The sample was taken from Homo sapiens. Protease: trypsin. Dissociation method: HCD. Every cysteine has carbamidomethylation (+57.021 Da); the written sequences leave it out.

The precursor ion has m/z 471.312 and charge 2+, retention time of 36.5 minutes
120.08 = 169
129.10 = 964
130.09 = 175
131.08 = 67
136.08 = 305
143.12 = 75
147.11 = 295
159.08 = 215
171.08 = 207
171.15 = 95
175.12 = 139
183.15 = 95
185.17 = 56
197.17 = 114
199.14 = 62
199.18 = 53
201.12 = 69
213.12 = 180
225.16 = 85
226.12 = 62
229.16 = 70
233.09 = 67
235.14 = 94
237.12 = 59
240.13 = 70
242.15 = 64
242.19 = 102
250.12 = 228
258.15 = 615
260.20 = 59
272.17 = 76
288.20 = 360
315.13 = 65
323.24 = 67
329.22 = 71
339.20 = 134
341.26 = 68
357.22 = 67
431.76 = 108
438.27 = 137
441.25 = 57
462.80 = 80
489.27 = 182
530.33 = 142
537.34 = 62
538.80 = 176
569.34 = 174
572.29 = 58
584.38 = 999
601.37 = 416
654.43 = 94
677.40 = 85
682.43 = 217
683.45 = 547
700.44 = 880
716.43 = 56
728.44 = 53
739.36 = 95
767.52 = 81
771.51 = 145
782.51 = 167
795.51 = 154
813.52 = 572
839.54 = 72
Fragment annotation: y1 (175.12), b2-NH3 (225.16), b2 (242.19), y2 (288.20), b3-H2O (323.24), b3 (341.26), parent-NH3++ (462.80), y4 (530.33), y5 (601.37), b6 (654.43), y6 (700.44), y7 (813.52)
Plausible peptides:
  KLVALQ(+0.98)LR (near certain, 99%)
Molecular formula: C43H80N12O11; Calculated mass: 940.6070 Da; Matched intensity: 26%; Backbone bonds with an ion: 6 of 7; Protein: Proteasome assembly chaperone 2 (PSMG2, Q969U7); Location: 84-91; Protein's organism: Homo sapiens